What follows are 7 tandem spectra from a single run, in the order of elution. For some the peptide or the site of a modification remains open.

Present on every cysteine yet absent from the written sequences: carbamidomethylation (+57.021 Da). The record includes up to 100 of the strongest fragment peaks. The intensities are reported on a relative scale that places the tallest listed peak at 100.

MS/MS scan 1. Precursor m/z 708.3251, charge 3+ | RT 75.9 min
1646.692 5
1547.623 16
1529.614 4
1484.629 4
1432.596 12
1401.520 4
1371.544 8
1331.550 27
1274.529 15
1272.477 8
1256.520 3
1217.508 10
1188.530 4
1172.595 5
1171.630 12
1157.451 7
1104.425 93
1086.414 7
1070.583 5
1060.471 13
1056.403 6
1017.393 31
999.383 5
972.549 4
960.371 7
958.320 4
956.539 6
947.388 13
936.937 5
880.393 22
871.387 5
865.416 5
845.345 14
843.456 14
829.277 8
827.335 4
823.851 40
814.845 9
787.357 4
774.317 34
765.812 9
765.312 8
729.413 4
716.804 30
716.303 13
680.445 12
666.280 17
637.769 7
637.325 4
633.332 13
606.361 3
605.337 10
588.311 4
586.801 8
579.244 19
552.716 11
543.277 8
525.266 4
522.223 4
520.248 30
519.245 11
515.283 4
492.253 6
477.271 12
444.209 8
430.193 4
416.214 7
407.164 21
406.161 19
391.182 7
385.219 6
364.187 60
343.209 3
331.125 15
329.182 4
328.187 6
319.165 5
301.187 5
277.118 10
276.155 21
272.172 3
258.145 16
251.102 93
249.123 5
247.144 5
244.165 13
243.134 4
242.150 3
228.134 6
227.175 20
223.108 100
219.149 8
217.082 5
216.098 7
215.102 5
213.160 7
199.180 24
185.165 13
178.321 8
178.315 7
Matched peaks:
ion	m/z
int IV-CO	185.17
int II-CO	199.18
int IV	213.16
int VD	215.10
int TGG	216.10
int DT	217.08
a2	223.11
int II	227.18
int GGI	228.13
b2	251.10
y2-H2O	258.15
y2	276.16
int IVD	328.19
int TGGI	329.18
int DTGG	331.13
b3	364.19
y3	391.18
b4	477.27
y4	522.22
y10++	552.72
y5	579.24
y12++	637.77
y13++	666.28
y6	716.30
y14++	716.80
y15-H2O++	765.31
y15-H2O++ 13C	765.81
y15++	774.32
y16-H2O++	814.85
y16++	823.85
y7-H2O	827.34
y7	845.35
y17-H2O++	871.39
y17++	880.39
y18++	936.94
y8	960.37
y9-H2O	999.38
y9	1017.39
y10-H2O	1086.41
y10	1104.43
y11	1217.51
y12-H2O	1256.52
y12	1274.53
y13	1331.55
y14	1432.60
y15-H2O	1529.61
y15	1547.62
y16	1646.69
Leading candidate: SYIIVDTGGISGDEHGMDEK [low, 50%]; else SYILVDTGGISGDEHGMDEK [low, 50%]
I/L variants: identical fragment masses.

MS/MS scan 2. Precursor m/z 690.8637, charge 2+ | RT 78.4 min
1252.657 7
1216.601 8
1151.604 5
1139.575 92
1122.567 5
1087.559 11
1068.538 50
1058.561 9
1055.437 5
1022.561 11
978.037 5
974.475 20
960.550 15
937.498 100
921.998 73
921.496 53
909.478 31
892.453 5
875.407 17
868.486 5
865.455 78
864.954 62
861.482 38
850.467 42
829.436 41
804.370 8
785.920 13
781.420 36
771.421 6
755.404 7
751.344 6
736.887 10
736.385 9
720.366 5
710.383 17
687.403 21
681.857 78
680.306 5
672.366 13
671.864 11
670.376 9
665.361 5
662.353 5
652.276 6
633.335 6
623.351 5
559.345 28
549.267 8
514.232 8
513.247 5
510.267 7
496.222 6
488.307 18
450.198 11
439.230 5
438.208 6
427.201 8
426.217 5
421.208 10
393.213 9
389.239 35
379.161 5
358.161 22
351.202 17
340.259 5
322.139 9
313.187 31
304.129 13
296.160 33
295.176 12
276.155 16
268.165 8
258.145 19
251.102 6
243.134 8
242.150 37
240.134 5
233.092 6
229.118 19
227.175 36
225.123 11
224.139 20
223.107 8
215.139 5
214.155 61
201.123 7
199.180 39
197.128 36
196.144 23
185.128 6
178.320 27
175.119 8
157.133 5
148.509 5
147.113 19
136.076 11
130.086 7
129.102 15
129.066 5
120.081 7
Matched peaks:
ion	m/z
y1-H2O	129.10
y1-NH3	130.09
Imm-Y	136.08
y1	147.11
int LA-CO	157.13
int LA	185.13
a2	214.16
int IE-CO	215.14
b2-H2O	224.14
b2-NH3	225.12
b2	242.15
int IE	243.13
y2-H2O	258.15
y2	276.16
b3-H2O	295.18
b3-NH3	296.16
b3	313.19
y3	389.24
y4	488.31
b5-H2O	513.25
b5-NH3	514.23
y5	559.35
y6-NH3	670.38
parent-H2O++	681.86
y6	687.40
b7-H2O	804.37
y7	850.47
b8-H2O	875.41
y8	921.50
b9-H2O	974.48
y9	1068.54
b10-H2O	1087.56
y10	1139.58
b11-H2O	1216.60
y11	1252.66
Leading candidate: QLAM[+15.9949]AYQAVIEK [high, 99%]
Molecular formula: C61H101N15O19S
Monoisotopic mass: 1379.7119 Da

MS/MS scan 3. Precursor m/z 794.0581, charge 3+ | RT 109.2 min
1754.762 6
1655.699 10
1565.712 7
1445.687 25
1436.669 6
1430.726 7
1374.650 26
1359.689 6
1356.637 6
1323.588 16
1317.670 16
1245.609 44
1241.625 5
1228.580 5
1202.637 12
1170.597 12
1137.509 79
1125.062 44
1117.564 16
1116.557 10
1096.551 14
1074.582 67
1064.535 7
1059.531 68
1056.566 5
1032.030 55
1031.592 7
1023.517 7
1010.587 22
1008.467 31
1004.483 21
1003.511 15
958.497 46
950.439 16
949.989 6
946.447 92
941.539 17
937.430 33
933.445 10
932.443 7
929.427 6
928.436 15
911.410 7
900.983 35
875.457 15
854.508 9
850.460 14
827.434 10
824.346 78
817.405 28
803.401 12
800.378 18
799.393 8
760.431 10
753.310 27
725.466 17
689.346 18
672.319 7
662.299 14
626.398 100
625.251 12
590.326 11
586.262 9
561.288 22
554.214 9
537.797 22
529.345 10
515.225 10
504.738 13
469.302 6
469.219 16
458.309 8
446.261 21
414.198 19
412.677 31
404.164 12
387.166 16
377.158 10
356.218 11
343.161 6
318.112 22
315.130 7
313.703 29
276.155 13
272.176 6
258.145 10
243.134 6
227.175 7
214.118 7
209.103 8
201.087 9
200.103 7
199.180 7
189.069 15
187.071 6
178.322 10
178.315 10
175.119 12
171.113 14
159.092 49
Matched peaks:
ion	m/z
y1	175.12
b2	189.07
y6++	313.70
b3	318.11
y4	458.31
y5	529.35
y6	626.40
y7	725.47
y15++	850.46
y8	854.51
y16++	900.98
y9	941.54
y17-NH3++	949.99
b8	950.44
y17++	958.50
y18-NH3++	1023.52
y18++	1032.03
y10	1056.57
y19++	1096.55
y20-NH3++	1116.56
y20++	1125.06
y13	1430.73
b14	1655.70
b15	1754.76
Leading candidate: MGEFDTIRPYNDSEVPAVLAR [high, 99%]
Molecular formula: C104H162N28O34S
Monoisotopic mass: 2379.1529 Da
Probably mixed in: AHCANAQALAEWLEQQDGIEK, charge 3, m/z 794.71; its peaks: b2 209.10, y2 276.16, y4 446.26, b5 554.21, y5 561.29, b6 625.25, y6 689.35, b7 753.31, y7 817.41, b8 824.35, b9 937.43, y8 946.45, b10 1008.47, y9 1059.53, b11 1137.51, y10 1245.61, b12 1323.59, y11 1374.65, b13 1436.67, y12 1445.69, b14 1565.71

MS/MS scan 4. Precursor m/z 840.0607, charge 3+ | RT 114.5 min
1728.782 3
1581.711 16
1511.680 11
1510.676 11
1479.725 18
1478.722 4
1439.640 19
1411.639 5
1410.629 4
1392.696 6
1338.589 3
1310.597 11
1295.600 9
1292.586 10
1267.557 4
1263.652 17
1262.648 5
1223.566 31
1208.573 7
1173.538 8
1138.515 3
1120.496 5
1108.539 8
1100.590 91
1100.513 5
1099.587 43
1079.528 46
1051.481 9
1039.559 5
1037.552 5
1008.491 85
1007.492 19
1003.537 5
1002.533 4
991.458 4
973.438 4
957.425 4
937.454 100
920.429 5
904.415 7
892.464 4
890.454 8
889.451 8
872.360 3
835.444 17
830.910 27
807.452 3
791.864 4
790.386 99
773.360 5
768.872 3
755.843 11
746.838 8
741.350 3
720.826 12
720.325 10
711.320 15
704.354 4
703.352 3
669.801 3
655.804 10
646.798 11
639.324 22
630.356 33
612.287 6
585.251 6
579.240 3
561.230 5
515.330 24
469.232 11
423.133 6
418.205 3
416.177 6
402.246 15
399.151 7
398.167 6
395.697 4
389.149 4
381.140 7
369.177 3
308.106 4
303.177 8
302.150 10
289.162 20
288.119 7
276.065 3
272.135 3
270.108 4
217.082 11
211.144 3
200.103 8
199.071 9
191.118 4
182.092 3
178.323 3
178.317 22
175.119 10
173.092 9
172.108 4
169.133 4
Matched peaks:
ion	m/z
b2	173.09
y1	175.12
int DT-H2O	199.07
int DT	217.08
int SEA-H2O	270.11
y2-NH3	272.14
int CD	276.07
int SEA	288.12
y2	289.16
b3-H2O	302.15
int FC	308.11
int PVGD	369.18
int CDL	389.15
y6++	395.70
y3	402.25
int FCD	423.13
y7++	469.23
y4	515.33
int PVGDTD	585.25
b11++	612.29
y5	630.36
b5	639.32
b12-H2O++	646.80
b12++	655.80
b13-H2O++	711.32
b13++	720.33
b13++ 13C	720.83
b14-H2O++	746.84
b14++	755.84
y6-NH3	773.36
y6	790.39
a7	807.45
b7	835.44
b8	892.46
y7-NH3	920.43
y7	937.45
y8-NH3	991.46
b9	1007.49
y8	1008.49
y9	1079.53
b10	1108.54
y20++	1173.54
y10	1208.57
b11	1223.57
b12-H2O	1292.59
y11	1295.60
b12	1310.60
y12	1410.63
a13	1411.64
b13	1439.64
b14	1510.68
y13	1511.68
b15	1581.71
b16	1728.78
Leading candidate: ATFYRPVGDTDSEAAFCDLLNR [high, 99%]
Molecular formula: C109H164N30O37S
Monoisotopic mass: 2517.1594 Da

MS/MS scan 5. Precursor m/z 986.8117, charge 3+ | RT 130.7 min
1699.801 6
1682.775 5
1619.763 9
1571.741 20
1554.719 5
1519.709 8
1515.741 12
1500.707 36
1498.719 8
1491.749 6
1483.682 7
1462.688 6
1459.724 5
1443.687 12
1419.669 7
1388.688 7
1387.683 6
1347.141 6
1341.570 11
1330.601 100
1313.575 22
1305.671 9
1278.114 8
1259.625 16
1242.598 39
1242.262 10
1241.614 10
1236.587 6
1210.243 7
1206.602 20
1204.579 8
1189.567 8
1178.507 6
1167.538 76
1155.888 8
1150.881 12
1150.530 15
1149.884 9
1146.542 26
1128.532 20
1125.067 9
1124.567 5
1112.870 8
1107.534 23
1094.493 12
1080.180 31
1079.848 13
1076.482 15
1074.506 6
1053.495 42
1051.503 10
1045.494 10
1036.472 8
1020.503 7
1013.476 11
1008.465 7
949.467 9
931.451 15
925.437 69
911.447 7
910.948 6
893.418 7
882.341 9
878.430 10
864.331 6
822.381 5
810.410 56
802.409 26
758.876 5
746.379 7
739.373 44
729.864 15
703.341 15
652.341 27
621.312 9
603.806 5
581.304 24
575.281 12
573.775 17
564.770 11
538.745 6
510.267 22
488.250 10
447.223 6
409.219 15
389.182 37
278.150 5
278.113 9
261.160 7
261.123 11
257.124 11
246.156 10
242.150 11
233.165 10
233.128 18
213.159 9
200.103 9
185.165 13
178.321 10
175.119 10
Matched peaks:
ion	m/z
y1	175.12
int QA	200.10
a2	233.17
int LQ	242.15
y2	246.16
int QQ	257.12
b2	261.16
int YN	278.11
y3	409.22
b4	447.22
y4	510.27
b5	575.28
y5	581.30
y6	652.34
b6	703.34
y7	739.37
b7	802.41
y8	810.41
y9	925.44
b8	931.45
y10-NH3	1036.47
b9	1045.49
y10	1053.50
b10	1146.54
y11	1167.54
b11-H2O	1241.61
b11-NH3	1242.60
b11	1259.63
y12-NH3	1313.58
y12	1330.60
b12	1387.68
b12 13C	1388.69
y13	1443.69
y14-NH3	1483.68
b14-NH3	1498.72
y14	1500.71
b14	1515.74
y15-NH3	1554.72
y15	1571.74
y16-NH3	1682.78
y16	1699.80
Leading candidate: LFGEQQVENTLQAGIYNQDASAATYAR [high, 99%]
Molecular formula: C128H196N36O45
Monoisotopic mass: 2957.4155 Da

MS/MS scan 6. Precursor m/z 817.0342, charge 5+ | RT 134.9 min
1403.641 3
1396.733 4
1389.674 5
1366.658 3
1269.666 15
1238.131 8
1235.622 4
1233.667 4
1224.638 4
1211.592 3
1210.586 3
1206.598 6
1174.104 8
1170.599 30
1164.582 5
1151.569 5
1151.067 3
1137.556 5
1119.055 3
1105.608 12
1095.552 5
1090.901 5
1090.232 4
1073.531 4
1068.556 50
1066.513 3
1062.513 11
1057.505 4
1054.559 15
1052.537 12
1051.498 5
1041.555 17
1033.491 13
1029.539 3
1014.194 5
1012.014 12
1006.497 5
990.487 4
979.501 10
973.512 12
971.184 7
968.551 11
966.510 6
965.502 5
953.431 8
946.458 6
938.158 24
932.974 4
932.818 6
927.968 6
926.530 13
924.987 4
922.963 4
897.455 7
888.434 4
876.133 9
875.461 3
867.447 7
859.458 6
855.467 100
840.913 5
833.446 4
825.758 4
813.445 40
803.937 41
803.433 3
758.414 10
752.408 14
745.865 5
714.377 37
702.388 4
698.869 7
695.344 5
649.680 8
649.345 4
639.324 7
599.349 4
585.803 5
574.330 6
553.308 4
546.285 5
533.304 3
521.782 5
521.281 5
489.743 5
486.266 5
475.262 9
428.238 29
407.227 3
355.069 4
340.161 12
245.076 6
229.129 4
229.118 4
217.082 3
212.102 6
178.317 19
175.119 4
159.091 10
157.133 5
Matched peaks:
ion	m/z
Imm-W	159.09
y1	175.12
int PN	212.10
int TD	217.08
int DI	229.12
int DE	245.08
int PNQ	340.16
b7++	407.23
y8++	428.24
b4	486.27
b9++	521.28
b9++ 13C	521.78
y5	533.30
y10++	553.31
b10++	585.80
b5	599.35
int PIYQH	639.32
y17+++	649.35
y17+++ 13C	649.68
y12++	698.87
b6	714.38
int PIYQHL	752.41
y7	758.41
y14++	803.94
b7	813.45
b21+++	825.76
y22+++	833.45
b14-H2O++	840.91
y8	855.47
y15-NH3++	859.46
y23+++	876.13
y16++	924.99
b8	926.53
b15++	927.97
y24+++	938.16
y9	968.55
y25+++	971.18
y17++	973.51
b17++	1012.01
y26+++	1014.19
b9	1041.56
y27+++	1052.54
b18++	1068.56
y28+++	1090.23
y10	1105.61
b10	1170.60
b20++	1174.10
y11	1233.67
b21++	1238.13
b11	1269.67
y12	1396.73
Leading candidate: LRTDIDVLDEVWQDRPALPNQPIYQHLPPQATVSR [high, 99%]
Molecular formula: C182H286N52O55
Monoisotopic mass: 4080.1181 Da

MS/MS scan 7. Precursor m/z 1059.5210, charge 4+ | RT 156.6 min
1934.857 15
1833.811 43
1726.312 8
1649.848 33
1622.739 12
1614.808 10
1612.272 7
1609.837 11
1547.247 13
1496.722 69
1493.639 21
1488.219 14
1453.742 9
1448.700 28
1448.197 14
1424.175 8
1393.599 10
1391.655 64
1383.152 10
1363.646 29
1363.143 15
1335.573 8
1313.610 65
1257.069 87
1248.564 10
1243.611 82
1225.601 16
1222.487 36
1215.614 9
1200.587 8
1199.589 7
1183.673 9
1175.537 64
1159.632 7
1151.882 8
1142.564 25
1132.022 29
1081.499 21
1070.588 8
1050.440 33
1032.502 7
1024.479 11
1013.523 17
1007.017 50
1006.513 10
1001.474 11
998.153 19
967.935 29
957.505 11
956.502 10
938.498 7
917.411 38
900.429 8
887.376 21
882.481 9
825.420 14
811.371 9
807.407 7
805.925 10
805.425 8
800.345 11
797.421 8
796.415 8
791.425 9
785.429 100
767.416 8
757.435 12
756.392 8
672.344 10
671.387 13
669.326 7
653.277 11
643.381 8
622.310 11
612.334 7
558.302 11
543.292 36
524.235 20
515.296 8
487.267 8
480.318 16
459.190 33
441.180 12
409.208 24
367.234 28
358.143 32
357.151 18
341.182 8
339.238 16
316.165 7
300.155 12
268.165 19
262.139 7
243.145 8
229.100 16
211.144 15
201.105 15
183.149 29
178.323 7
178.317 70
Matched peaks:
ion	m/z
int LP-CO	183.15
int PM-CO	201.11
int LP	211.14
int PM	229.10
b3	243.15
y2	262.14
int GLP	268.17
int PFA	316.17
int PDK	341.18
int PME	358.14
int PIGV	367.23
y3	409.21
int PMET	459.19
int PIGVI	480.32
b5	487.27
y4	524.24
int PFAGGL	543.29
b6	558.30
int PDKTGL	612.33
b13++	622.31
int PIGVIY	643.38
y5	653.28
int PMETPI	669.33
b8	672.34
a9	757.44
b9-H2O	767.42
b9	785.43
b17-H2O++	796.42
y6	800.35
b17++	805.43
b17++ 13C	805.93
y14++	811.37
b10	882.48
y7	887.38
y16++	917.41
y17++	967.94
y27+++	998.15
b11	1013.52
y18++	1024.48
y8	1050.44
y19++	1081.50
y20++	1132.02
b12	1142.56
y21++	1175.54
a13	1215.61
y10	1222.49
b13-H2O	1225.60
b13	1243.61
y22-NH3++	1248.56
y22++	1257.07
y23++	1313.61
y11	1335.57
y24++	1363.14
b39+++	1363.65
y25-NH3++	1383.15
y25++	1391.66
y26++	1448.20
y26++ 13C	1448.70
b15	1453.74
y27-NH3++	1488.22
y13	1493.64
y27++	1496.72
y28++	1547.25
b17	1609.84
y16	1833.81
y17	1934.86
Leading candidate: GGKPFAGGLPMETPIGVIYSTNITPDKTGLGDYSFEDFDK [high, 99%]
Molecular formula: C192H288N44O62S
Monoisotopic mass: 4234.0456 Da

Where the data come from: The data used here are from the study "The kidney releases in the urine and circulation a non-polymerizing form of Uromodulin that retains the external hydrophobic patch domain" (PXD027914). The study asks whether a non-polymerizing form of uromodulin that keeps the external hydrophobic patch (THP+EHP) exists in urine and serum. Uromodulin was immunoprecipitated from human urine (after removing polymerizing THP) or from serum and digested with trypsin or chymotrypsin to map its C terminus by LC-MS/MS with different fragmentation modes. Sample conditions: organism: Homo sapiens; method: Orbitrap Fusion Lumos, trypsin digest, EThcD. The sample was digested using trypsin. Fragmentation used: HCD.